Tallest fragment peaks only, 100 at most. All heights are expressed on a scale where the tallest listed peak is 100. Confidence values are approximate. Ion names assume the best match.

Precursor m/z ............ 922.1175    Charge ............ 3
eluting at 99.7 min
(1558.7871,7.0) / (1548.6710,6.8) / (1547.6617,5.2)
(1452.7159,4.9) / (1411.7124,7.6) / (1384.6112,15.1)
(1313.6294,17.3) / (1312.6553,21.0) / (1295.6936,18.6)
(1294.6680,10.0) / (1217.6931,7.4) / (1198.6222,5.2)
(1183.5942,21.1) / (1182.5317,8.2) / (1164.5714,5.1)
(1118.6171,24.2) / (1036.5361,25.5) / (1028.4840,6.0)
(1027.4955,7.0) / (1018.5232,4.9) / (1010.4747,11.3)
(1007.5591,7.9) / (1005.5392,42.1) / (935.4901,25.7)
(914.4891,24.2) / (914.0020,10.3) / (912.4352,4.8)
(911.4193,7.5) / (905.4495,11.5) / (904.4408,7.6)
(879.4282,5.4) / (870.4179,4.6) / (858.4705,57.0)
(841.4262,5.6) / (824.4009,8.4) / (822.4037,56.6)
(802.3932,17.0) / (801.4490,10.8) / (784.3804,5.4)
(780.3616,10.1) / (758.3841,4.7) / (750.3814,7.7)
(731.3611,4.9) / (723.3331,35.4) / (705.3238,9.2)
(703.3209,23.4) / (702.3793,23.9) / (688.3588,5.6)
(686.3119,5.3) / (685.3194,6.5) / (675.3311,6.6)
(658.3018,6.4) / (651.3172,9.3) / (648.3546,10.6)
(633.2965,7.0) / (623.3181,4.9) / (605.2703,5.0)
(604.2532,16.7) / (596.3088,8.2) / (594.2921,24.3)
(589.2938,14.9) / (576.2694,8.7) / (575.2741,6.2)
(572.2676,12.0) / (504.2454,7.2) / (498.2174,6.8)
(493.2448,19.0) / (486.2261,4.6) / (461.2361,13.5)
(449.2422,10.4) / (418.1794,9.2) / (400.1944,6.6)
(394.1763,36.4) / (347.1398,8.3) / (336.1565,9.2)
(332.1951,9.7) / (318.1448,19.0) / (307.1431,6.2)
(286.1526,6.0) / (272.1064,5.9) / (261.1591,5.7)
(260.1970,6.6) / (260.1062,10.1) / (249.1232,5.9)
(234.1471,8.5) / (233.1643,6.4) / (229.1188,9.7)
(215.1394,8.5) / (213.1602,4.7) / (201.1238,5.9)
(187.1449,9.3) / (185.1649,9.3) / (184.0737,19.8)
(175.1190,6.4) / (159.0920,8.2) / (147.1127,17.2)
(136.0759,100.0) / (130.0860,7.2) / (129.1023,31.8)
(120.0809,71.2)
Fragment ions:
y1 +K 147.1127
y2 +S 234.1471
y3 +C[Carbamidomethyl] 394.1763
y4 +V 493.2448
y5 +T 594.2921
y6 +E 723.3331
y7 +V 822.4037
y8 +I 935.4901
y9 +T 1036.5361
y10 +F 1183.5942
y11 +E 1312.6553
y12 +V 1411.7124
y13 +F 1558.7871
b4 418.1794
b5 +W 604.2532
b6 +V 703.3209
b7 +V 802.3932
b13 1452.7159
y1-H2O 129.1023
y1-NH3 130.0860
y6-H2O 705.3238
y9-H2O 1018.5232
b3-H2O 272.1064
b6-H2O 685.3194
b7-H2O 784.3804
a6 675.3311
IV-CO internal 185.1649
TI-CO internal 187.1449
TV internal 201.1238
IV internal 213.1602
TI internal 215.1394
VE internal 229.1188
FT internal 249.1232
MQ internal 260.1062
SMQ internal 347.1398
F immonium 120.0809
Y immonium 136.0759
W immonium 159.0920
ID: ASMQWVVGPSYFVEFTIVETVC[Carbamidomethyl]SK [99%]
Molecular formula: C127H190N28O37S2
Monoisotopic mass: 2763.3288 Da
Mass error: +0.7 ppm
Matched intensity: 52%
Bonds covered: 17 of 23
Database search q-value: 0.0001
Measured neutral mass: 2763.331 Da
Looks chimeric with: ATYLFGEEVNGMAYVLFGVIQEGQK (3+, m/z 921.80): y3 332.1951, b3 336.1565, b4 449.2422, y4 461.2361, y5 589.2938, b5 596.3088, y6 702.3793, y7 801.4490, y8 858.4705, b8 911.4193, y9 1005.5392, y10 1118.6171, y11 1217.6931

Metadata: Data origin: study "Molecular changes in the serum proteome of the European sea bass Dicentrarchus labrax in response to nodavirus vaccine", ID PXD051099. The biological material was derived from Dicentrarchus labrax. The sample: material: blood serum. Proteolysis: trypsin. Analysis was carried out on Orbitrap Exploris 480.